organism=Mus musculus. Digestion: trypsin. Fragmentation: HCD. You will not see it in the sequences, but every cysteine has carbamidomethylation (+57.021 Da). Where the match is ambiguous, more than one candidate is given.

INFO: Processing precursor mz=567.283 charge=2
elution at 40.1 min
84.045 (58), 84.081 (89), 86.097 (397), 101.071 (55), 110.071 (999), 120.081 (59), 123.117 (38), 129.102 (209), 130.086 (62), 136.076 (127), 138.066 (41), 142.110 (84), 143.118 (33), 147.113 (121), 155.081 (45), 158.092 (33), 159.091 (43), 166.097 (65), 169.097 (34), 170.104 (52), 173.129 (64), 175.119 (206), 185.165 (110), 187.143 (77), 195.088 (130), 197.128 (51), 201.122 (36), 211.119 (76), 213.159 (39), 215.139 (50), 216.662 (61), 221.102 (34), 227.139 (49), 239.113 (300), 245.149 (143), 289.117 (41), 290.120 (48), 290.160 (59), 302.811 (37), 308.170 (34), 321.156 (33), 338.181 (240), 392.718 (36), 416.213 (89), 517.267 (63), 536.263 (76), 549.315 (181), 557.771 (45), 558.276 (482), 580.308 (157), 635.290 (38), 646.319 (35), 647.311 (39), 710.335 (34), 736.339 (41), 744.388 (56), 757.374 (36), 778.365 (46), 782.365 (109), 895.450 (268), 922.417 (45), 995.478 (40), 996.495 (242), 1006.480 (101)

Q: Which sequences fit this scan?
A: HTLSDLEYR (confident, 99%)

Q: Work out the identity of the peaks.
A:
- immonium H, 110.071
- precursor-H2O²⁺, 558.276
- immonium L/I, 86.097
- b2, 239.113
- y7, 895.450
- y8, 996.495
- y2, 338.181
- y1, 175.119
- y4, 580.308
- immonium Y, 136.076
- y6, 782.365
- internal TL-CO, 187.143
- a2, 211.119
- internal LS-CO, 173.129
- immonium E-H2O, 84.045
- internal TL-H2O, 197.128
- internal TL, 215.139
- b7-H2O, 778.365
- internal LS, 201.122
- b2-H2O, 221.102
- y2-NH3, 321.156
- y1-NH3, 158.092

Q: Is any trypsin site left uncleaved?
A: Zero.

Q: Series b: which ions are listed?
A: b2.

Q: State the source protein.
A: Protein POF1B (Pof1b, Q8K4L4), residues 408 to 416.

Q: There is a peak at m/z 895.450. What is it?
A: The ion observed at m/z 895.450 is y7. It represents the last 7 residues (LSDLEYR), charge 1+.